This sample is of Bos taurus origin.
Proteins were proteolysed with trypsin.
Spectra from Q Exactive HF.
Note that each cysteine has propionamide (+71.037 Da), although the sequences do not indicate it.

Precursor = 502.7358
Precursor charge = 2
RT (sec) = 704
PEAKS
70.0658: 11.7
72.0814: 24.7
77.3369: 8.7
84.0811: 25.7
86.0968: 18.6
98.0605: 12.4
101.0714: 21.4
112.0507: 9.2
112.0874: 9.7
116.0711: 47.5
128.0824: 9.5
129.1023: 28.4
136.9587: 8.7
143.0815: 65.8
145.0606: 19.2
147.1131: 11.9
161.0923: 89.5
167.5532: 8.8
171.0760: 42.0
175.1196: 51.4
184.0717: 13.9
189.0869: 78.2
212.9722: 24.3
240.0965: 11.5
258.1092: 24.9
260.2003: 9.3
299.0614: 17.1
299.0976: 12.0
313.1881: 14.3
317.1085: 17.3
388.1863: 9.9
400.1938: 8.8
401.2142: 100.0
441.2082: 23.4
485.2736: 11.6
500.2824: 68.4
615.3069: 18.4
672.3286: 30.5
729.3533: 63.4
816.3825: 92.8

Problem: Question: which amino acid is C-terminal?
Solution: Arginine [R].

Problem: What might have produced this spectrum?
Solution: STSGGDVPER (prob. 0.99)

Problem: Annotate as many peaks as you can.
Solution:
| m/z | ion |
|---|---|
| 175.1196 | y1 |
| 401.2142 | y3 |
| 500.2824 | y4 |
| 615.3069 | y5 |
| 672.3286 | y6 |
| 729.3533 | y7 |
| 816.3825 | y8 |
| 189.0869 | b2 |
| 171.0760 | b2-H2O |
| 258.1092 | b3-H2O |
| 161.0923 | a2 |
| 145.0606 | internal SG |
| 317.1085 | internal SGGD |
| 70.0658 | imm P |
| 72.0814 | imm V |
| 112.0874 | imm R-NH3 |